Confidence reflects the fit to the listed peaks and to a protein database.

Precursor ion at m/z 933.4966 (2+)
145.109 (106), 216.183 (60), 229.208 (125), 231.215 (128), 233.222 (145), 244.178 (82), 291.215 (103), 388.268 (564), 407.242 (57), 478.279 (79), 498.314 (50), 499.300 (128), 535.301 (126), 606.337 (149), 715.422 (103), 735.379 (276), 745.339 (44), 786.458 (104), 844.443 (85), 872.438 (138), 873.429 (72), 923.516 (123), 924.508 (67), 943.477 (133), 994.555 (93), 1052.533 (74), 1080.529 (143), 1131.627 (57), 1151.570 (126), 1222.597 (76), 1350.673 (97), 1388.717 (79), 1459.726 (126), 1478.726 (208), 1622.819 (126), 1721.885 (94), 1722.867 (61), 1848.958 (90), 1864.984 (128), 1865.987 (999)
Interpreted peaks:
y1 +K[iTRAQ4plex] 291.215
y2 +P 388.268
y5 +AQQ 715.422
y6 +A 786.458
y7 +H 923.516
y8 +A 994.555
y9 +H 1131.627
y12 +GAE 1388.717
y14 +YA 1622.819
b1 +[iTRAQ4plex]-V 244.178
b2 +Y 407.242
b3 +A 478.279
b4 +G 535.301
b5 +A 606.337
b6 +E 735.379
b7 +H 872.438
b8 +A 943.477
b9 +H 1080.529
b10 +A 1151.570
b11 +A 1222.597
b12 +Q 1350.673
b13 +Q 1478.726
y3-18 498.314
y3-17 499.300
a1 216.183
a7 844.443
a9 1052.533
p 1865.987
cleaved tag 145.109
Leading candidate: [iTRAQ4plex]-VYAGAEHAHAAQQPK[iTRAQ4plex]
P(correct): 0.99
Alternatives: nothing close
Molecular formula: C77[13C]6H128N24[15N]2O23
Mass error: -0.1 ppm
Explained intensity: 81%
Backbone bonds with an ion: 14 of 14
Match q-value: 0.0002
Taxon: Neisseria gonorrhoeae
Observed mass: 1864.979 Da

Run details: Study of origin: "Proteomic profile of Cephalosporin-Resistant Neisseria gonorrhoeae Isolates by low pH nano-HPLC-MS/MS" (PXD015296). Sample organism: Neisseria gonorrhoeae. The study compares the whole-cell proteomes of three extended-spectrum cephalosporin-resistant Neisseria gonorrhoeae clinical isolates with the susceptible reference strain ATCC 49226 to explore resistance mechanisms. All four strains were labelled with iTRAQ 4plex, mixed, and fractionated by high-pH reversed-phase chromatography before low-pH nano-LC-MS/MS. Conditions of this sample: material: cells; medium: GC agar; time: 20 h growth; extract: whole-cell lysate, tryptic peptides; itraq channels: reference strain ATCC 49226 (114) and three cephalosporin-resistant clinical isolates (115, 116, 117). Protease for the digest: trypsin. Data were collected on Q Exactive.